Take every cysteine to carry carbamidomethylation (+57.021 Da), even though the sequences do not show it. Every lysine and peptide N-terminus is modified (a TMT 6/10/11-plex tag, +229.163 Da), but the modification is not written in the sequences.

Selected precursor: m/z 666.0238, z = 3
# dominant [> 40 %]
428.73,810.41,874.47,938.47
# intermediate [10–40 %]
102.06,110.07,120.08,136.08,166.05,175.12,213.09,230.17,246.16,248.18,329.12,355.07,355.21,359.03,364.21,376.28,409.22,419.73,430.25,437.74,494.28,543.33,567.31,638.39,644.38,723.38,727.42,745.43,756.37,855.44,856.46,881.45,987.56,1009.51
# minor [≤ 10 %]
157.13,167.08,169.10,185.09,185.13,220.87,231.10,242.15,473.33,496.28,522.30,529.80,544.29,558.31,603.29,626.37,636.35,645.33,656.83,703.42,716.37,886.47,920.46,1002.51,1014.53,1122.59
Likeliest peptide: EALTTELAGASSNLYAR (prob. 0.99)
Modified residues: only the fixed ones
Molecular formula: C83[13C]4H143N22[15N]O30
Precursor error: +1.0 ppm
Bond coverage: 15 of 16
Protein match: Spermidine synthase (E8L03_12515, A0ABX6NGE9)
Measured neutral mass: 1995.050 Da
Order taken from the database: E1-A2
Ions assigned:
* 175.12 = y1
* 246.16 = y2
* 409.22 = y3
* 522.30 = y4
* 636.35 = y5
* 723.38 = y6
* 810.41 = y7
* 881.45 = y8
* 938.47 = y9
* 1009.51 = y10
* 1122.59 = y11
* 430.25 = b2
* 543.33 = b3
* 644.38 = b4
* 745.43 = b5
* 874.47 = b6
* 987.56 = b7
* 920.46 = y9-H2O
* 626.37 = b4-H2O
* 727.42 = b5-H2O
* 856.46 = b6-H2O
* 157.13 = AL-CO internal
* 185.13 = AL internal
* 213.09 = TE-H2O internal
* 231.10 = TE internal
* 242.15 = LAG internal
* 102.06 = imm. E
* 136.08 = imm. Y
* 230.17 = cleaved tag

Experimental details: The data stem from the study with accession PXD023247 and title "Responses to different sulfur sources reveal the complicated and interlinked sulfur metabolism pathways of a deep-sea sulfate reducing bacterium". The sample derives from Oceanidesulfovibrio marinus. Proteins were digested with trypsin. Instrument = Q Exactive Plus; fragmentation = HCD.